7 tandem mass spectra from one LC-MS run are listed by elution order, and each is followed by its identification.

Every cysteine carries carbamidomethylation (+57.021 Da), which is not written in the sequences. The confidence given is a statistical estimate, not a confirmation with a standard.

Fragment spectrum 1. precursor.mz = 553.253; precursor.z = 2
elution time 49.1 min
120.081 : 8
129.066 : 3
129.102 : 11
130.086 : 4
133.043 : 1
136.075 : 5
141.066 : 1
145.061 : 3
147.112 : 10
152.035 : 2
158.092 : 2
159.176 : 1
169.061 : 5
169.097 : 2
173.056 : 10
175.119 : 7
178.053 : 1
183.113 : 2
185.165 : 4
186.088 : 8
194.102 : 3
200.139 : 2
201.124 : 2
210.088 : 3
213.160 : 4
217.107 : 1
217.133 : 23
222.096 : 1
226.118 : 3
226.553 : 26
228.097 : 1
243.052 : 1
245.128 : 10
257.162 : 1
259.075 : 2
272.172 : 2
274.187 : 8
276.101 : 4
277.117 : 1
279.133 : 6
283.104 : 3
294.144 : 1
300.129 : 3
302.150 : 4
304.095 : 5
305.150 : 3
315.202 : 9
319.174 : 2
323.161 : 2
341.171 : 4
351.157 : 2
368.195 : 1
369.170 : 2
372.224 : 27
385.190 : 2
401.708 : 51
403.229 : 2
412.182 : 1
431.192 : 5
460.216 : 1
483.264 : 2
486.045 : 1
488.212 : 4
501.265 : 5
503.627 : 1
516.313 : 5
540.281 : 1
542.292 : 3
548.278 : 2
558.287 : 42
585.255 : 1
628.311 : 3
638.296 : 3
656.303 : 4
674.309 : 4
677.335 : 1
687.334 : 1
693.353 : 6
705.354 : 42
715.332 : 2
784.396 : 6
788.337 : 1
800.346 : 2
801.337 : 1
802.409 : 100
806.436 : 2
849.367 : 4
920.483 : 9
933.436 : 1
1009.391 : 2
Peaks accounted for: y(1) +K (147.112); y(3) +PA (315.202); y(4) +G (372.224); y(5) +E (501.265); y(6) +G (558.287); y(7) +F (705.354); y(8) +P (802.409); y(8)^2 (401.708); b(2) +DG (173.056); b(3) +M (304.095); y(1)-H2O (129.102); y(1)-NH3 (130.086); y(2)-H2O (200.139); y(2)-NH3 (201.124); y(6)-H2O (540.281); y(8)-H2O (784.396); a(2) (145.061); a(3) (276.101); PA internal (169.097); PF-CO internal (217.133); GPA internal (226.118); PF internal (245.128); PFG internal (302.150); PFGE internal (431.192); PFGEG internal (488.212); immonium F (120.081)
Possible identities:
1. DGMPFGEGPAK (0.99)

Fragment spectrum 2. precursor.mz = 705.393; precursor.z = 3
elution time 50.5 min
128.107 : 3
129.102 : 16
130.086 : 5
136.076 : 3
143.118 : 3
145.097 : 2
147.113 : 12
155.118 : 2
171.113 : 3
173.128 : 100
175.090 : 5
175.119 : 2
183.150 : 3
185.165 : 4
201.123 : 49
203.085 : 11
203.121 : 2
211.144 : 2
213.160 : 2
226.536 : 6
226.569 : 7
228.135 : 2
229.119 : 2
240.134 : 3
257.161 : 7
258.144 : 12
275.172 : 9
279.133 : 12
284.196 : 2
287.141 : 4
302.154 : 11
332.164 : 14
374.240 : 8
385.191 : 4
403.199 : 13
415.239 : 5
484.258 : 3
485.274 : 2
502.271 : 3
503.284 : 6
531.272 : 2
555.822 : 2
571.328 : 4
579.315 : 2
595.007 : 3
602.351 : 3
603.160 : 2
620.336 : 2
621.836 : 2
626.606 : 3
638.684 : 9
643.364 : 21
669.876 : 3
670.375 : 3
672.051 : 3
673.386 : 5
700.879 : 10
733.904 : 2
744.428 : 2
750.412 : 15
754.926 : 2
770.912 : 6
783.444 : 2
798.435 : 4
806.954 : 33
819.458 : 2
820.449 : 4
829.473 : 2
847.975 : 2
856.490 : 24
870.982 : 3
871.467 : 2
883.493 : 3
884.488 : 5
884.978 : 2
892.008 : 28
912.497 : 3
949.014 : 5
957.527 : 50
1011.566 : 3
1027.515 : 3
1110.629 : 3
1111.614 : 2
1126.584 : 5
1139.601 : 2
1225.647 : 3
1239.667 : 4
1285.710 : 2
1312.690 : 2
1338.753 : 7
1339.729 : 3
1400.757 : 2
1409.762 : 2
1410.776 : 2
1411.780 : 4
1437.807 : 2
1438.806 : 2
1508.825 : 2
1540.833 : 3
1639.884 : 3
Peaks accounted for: y(1) +K (147.113); y(2) +Q (275.172); y(3) +V (374.240); y(4) +E (503.284); y(5) +V (602.351); y(6) +A (673.386); y(7) +A (744.428); y(10)^2 +REQ (579.315); y(11) +K (1285.710); y(11)^2 (643.364); y(12) +D (1400.757); y(12)^2 (700.879); y(13)^2 +V (750.412); y(14)^2 +L (806.954); y(15)^2 +V (856.490); y(16)^2 +A (892.008); y(16)^3 (595.007); y(17)^3 +M (638.684); b(2) +TV (201.123); b(3) +M (332.164); b(4) +A (403.199); b(5) +V (502.271); y(1)-H2O (129.102); y(1)-NH3 (130.086); y(2)-H2O (257.161); y(2)-NH3 (258.144); y(4)-H2O (485.274); y(10)-H2O (1139.601); y(14)-NH3^2 (798.435); y(15)-NH3^2 (847.975); y(16)-NH3^2 (883.493); y(17)-NH3^2 (949.014); b(4)-H2O (385.191); b(5)-H2O (484.258); b(11)-NH3 (1225.647); a(2) (173.128); AV-CO internal (143.118); AV internal (171.113); MA-CO internal (175.090); VL-CO internal (185.165); MA internal (203.085); VL internal (213.160); VQ internal (228.135); VE internal (229.119); AVL internal (284.196); VMA internal (302.154); MAVL internal (415.239)
Possible identities:
1. TVMAVLVDKREQAAVEVQK (0.99)

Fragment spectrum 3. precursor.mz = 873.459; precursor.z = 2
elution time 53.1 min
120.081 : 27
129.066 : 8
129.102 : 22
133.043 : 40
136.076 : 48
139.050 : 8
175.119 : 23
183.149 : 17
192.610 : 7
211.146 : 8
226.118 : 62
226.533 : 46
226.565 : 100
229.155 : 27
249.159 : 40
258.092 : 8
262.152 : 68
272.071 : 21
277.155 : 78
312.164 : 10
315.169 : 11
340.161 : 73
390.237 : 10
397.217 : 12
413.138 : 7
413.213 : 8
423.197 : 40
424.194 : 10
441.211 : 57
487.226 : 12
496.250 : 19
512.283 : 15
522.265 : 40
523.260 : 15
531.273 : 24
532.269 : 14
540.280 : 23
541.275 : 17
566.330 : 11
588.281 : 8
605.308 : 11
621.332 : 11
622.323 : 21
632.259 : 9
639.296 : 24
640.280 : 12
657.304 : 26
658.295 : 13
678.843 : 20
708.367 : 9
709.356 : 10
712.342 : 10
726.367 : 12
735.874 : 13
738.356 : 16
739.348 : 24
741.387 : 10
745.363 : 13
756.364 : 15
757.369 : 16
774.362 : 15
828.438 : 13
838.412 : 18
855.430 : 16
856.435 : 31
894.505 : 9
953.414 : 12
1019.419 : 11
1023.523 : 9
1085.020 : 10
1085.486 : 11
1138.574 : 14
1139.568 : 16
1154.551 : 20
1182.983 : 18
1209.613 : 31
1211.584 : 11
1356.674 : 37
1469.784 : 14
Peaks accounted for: y(5) (566.330); y(8) +AEK (894.505); y(9)^2 +E (512.283); y(10) +D (1138.574); y(11) +A (1209.613); y(11)^2 (605.308); y(12) +F (1356.674); y(12)^2 (678.843); b(2) +YL (277.155); b(3) +I (390.237); y(1)-H2O (129.102); a(2) (249.159); immonium F (120.081); immonium Y (136.076); y(10) 13C (1139.568)
Possible identities:
1. YLIFADEAEKSGFKK (0.99)

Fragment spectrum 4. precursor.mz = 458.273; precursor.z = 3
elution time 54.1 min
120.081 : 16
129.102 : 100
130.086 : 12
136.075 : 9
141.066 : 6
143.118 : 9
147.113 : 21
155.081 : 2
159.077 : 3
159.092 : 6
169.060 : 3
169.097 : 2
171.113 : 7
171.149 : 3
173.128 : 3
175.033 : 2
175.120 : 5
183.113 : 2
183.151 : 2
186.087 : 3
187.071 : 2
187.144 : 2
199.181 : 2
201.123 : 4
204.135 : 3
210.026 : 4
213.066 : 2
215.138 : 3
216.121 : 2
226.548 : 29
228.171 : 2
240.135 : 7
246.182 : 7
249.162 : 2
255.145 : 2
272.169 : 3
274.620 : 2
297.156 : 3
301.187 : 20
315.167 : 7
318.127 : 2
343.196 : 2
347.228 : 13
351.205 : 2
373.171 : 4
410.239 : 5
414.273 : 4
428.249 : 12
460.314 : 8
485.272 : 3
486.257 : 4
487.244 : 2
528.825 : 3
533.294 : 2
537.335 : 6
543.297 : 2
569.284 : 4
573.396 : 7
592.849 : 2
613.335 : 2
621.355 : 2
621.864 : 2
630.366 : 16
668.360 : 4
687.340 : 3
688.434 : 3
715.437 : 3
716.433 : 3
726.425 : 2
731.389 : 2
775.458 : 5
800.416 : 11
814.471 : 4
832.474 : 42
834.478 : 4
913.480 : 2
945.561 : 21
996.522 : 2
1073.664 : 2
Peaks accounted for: y(1) +K (147.113); y(2) +V (246.182); y(3) +T (347.228); y(4) +L (460.314); y(5) +I (573.396); y(6) +D (688.434); y(7) +S (775.458); y(8) +G (832.474); y(9) +I (945.561); y(10) +K (1073.664); y(10)^2 (537.335); y(12)^2 +GE (630.366); b(2) +IG (171.113); b(4) +EK (428.249); b(7)^2 +IGS (343.196); b(8) +D (800.416); y(1)-H2O (129.102); y(1)-NH3 (130.086); y(2)-H2O (228.171); y(8)-H2O (814.471); y(10)-NH3^2 (528.825); y(11)-H2O^2 (592.849); y(12)-H2O^2 (621.355); b(4)-H2O (410.239); b(7)-NH3 (668.360); a(2) (143.118); GE-CO internal (159.077); GE-H2O internal (169.060); TV-CO internal (173.128); TV-H2O internal (183.113); GE internal (187.071); LT-CO internal (187.144); TV internal (201.123); LT internal (215.138); GEK-H2O internal (297.156); GEK internal (315.167); IGSD internal (373.171)
Possible identities:
1. IGEKIGSDILTVK (0.99)

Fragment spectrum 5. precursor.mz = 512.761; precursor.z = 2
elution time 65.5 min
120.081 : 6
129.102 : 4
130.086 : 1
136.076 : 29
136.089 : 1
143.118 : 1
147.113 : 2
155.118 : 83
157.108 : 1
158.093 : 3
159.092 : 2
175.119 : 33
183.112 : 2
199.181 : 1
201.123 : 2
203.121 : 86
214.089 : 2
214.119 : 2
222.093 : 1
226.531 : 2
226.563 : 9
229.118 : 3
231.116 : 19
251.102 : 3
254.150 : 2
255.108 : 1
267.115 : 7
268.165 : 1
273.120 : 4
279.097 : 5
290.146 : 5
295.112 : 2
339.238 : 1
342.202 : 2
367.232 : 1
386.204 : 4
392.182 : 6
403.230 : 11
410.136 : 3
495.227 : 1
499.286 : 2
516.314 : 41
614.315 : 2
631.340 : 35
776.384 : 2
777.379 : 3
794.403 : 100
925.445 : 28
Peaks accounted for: y(1) +R (175.119); y(2) +D (290.146); y(3) +L (403.230); y(4) +I (516.314); y(5) +D (631.340); y(6) +Y (794.403); y(7) +M (925.445); b(2) +VM (231.116); y(1)-H2O (157.108); y(1)-NH3 (158.093); y(2)-NH3 (273.120); y(3)-NH3 (386.204); y(4)-NH3 (499.286); y(5)-NH3 (614.315); y(6)-NH3 (777.379); a(2) (203.121); DI-CO internal (201.123); DI internal (229.118); YD-CO internal (251.102); MY-CO internal (267.115); YD internal (279.097); MY internal (295.112); DIL internal (342.202); YDI internal (392.182); MYD internal (410.136); immonium Y (136.076)
Possible identities:
1. VMYDILDR (0.99)

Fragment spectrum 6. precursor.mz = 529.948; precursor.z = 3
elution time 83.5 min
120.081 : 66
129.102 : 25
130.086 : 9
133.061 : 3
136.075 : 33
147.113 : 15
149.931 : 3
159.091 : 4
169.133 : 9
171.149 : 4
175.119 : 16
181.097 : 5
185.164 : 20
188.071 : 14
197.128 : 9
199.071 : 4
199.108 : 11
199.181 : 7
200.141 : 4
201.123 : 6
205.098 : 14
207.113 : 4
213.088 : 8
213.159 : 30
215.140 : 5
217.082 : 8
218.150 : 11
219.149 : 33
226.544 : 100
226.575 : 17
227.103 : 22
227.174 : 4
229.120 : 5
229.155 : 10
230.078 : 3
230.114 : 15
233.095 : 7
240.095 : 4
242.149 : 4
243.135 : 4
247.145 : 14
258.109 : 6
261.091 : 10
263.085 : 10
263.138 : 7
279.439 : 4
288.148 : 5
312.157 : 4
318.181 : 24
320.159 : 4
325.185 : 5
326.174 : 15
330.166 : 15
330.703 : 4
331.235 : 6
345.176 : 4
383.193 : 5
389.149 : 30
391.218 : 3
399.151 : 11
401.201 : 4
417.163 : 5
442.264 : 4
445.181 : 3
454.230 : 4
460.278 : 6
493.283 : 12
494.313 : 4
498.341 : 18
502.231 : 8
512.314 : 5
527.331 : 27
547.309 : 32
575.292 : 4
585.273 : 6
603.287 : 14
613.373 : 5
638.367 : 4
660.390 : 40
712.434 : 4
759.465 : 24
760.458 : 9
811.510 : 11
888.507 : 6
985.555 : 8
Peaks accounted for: y(1) +K (147.113); y(2) +A (218.150); y(3) +L (331.235); y(4) +E (460.278); y(5) +S (547.309); y(6) +I (660.390); y(6)^2 (330.703); y(7) +V (759.465); y(8) +E (888.507); y(9) +P (985.555); y(9)^2 (493.283); b(2) +ME (261.091); b(3) +Q (389.149); b(4) +L (502.231); b(5) +T (603.287); y(1)-H2O (129.102); y(1)-NH3 (130.086); y(2)-H2O (200.141); y(2)-NH3 (201.123); y(4)-H2O (442.264); b(5)-H2O (585.273); a(2) (233.095); ISE-H2O internal (312.157); PEV internal (326.174); ISE internal (330.166); SELA internal (401.201)
Possible identities:
1. MEQLTPEVISELAK (0.99)

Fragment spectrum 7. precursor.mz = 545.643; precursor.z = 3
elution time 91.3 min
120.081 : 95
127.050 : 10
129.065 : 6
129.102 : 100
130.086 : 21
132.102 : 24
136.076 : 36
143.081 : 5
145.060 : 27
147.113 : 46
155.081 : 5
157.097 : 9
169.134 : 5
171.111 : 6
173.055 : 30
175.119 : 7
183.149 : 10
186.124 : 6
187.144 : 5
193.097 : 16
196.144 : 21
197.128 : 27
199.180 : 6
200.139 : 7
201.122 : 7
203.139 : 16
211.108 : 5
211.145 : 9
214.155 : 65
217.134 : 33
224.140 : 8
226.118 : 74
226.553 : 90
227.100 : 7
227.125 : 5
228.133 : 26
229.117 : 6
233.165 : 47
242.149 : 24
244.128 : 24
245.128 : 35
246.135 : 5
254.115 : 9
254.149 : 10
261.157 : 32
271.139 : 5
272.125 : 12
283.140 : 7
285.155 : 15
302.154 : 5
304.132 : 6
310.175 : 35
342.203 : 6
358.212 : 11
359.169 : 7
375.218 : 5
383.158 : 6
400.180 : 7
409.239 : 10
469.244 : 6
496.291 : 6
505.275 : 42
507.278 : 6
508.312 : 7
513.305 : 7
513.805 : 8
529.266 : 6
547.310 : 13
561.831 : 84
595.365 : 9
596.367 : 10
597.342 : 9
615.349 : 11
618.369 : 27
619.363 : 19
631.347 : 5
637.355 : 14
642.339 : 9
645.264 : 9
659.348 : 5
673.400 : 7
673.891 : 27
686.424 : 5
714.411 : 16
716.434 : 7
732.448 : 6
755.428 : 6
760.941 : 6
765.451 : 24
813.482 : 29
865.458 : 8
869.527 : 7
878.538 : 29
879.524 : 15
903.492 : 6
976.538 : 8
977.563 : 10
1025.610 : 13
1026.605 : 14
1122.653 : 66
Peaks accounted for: y(1) +K (147.113); y(2) +Y (310.175); y(3) +V (409.239); y(4) +V (508.312); y(5) +E (637.355); y(6) +K (765.451); y(7) +L (878.538); y(8) +F (1025.610); y(8)^2 (513.305); y(9) +P (1122.653); y(9)^2 (561.831); y(10)^2 +L (618.369); b(2) +DG (173.055); b(3) +V (272.125); b(4) +Q (400.180); y(1)-H2O (129.102); y(1)-NH3 (130.086); y(11)-H2O^2 (673.400); y(11)-NH3^2 (673.891); b(3)-H2O (254.115); b(4)-NH3 (383.158); a(2) (145.060); a(3) (244.128); GVQ internal (285.155); LPF internal (358.212); PFLKE internal (615.349); immonium F (120.081); immonium Y (136.076); y(8)^2 13C (513.805); y(8) 13C (1026.605)
Possible identities:
1. DGVQLPFLKEVVYK (0.99)

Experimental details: Sample source (organism): Fervidobacterium pennivorans DSM 9078. The sample was digested using trypsin. Instrument used: Orbitrap Exploris 480.